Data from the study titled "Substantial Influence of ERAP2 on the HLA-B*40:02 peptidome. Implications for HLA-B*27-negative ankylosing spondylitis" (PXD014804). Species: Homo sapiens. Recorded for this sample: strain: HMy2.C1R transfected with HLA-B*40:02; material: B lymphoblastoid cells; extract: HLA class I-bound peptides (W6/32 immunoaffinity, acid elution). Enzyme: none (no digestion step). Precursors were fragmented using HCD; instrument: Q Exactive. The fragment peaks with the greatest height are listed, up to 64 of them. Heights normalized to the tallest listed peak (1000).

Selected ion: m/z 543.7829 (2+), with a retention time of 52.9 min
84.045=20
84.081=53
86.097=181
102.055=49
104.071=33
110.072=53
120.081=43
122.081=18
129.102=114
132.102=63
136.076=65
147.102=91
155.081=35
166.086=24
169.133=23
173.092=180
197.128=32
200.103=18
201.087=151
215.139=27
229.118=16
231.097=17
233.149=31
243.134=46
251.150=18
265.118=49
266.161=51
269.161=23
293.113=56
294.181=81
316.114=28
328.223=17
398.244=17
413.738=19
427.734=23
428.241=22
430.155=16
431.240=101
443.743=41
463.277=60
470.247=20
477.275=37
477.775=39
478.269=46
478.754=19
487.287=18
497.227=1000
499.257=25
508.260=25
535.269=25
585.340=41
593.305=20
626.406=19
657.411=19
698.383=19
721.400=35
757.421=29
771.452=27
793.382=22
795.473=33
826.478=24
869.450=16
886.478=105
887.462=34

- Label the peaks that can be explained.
  166.086: y1; 294.181: y2; 431.240: y3; 657.411: y5; 771.452: y6; 886.478: y7; 443.743: y7^2+; 508.260: y8^2+; 201.087: b2; 316.114: b3; 430.155: b4; 793.382: b7; 869.450: y7-NH3; 499.257: y8-H2O^2+; 173.092: a2; 535.269: prec-NH3^2+; 84.045: imm(E-H2O); 84.081: imm(K-NH3); 86.097: imm(L/I); 102.055: imm(E); 110.072: imm(H); 120.081: imm(F)

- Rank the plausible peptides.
  AEDNLIHKF
Est. probability: 99%

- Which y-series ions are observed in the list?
  y1, y2, y3, y5, y6, y7 and y8.

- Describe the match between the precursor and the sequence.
  The m/z should be 543.7826 in theory, so the error is +0.6 ppm.

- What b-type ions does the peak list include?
  b2, b3, b4 and b7.